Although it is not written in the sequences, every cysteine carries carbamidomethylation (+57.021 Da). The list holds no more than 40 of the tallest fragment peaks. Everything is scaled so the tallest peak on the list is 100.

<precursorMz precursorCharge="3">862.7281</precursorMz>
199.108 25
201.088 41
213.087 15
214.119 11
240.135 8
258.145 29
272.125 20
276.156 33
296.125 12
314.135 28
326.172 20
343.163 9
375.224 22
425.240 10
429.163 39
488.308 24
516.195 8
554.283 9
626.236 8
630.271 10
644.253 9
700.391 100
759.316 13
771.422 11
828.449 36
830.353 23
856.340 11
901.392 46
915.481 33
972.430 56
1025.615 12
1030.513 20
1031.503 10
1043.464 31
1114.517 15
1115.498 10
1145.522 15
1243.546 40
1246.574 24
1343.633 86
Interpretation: KDGEEAEAAAAAEPTDDSGAPDLVEK
Certainty: 99%
Precursor mass error: +0.3 ppm | Explained intensity: 93% | Source protein: Uncharacterized protein (SMACR_04661, A0A8S8ZUF6) | Location: 321-346 | Species: Sordaria macrospora | Observed mass: 2585.162 Da | Stretches of unproven order: K1-A6, P21-D22, E25-K26
Fragment annotation:
199.108 25 (internal-PT)
201.088 41 (internal-EA)
213.087 15 (internal-PD)
214.119 11 (internal-AAA)
240.135 8 (n/a)
258.145 29 (y2-H2O)
272.125 20 (internal-AEA)
276.156 33 (y2)
296.125 12 (internal-PTD-H2O)
314.135 28 (internal-PTD)
326.172 20 (internal-PDL)
343.163 9 (internal-AEAA)
375.224 22 (y3)
425.240 10 (internal-PDLV)
429.163 39 (internal-PTDD)
488.308 24 (y4)
516.195 8 (internal-PTDDS)
554.283 9 (internal-PDLVE)
626.236 8 (n/a)
630.271 10 (b6)
644.253 9 (n/a)
700.391 100 (y6)
759.316 13 (b7)
771.422 11 (y7)
828.449 36 (y8)
830.353 23 (b8)
856.340 11 (n/a)
901.392 46 (b9)
915.481 33 (y9)
972.430 56 (b10)
1025.615 12 (n/a)
1030.513 20 (y10)
1031.503 10 (n/a)
1043.464 31 (b11)
1114.517 15 (b12)
1115.498 10 (n/a)
1145.522 15 (y11)
1243.546 40 (b13)
1246.574 24 (y12)
1343.633 86 (y13)

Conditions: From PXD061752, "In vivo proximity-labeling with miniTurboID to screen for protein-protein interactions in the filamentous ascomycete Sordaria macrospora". Sample from Sordaria macrospora. Enzyme: trypsin. MS used: Q Exactive HF. Peaks come from MaxQuant's processed lists, in which most multiply charged fragments are given as 1+.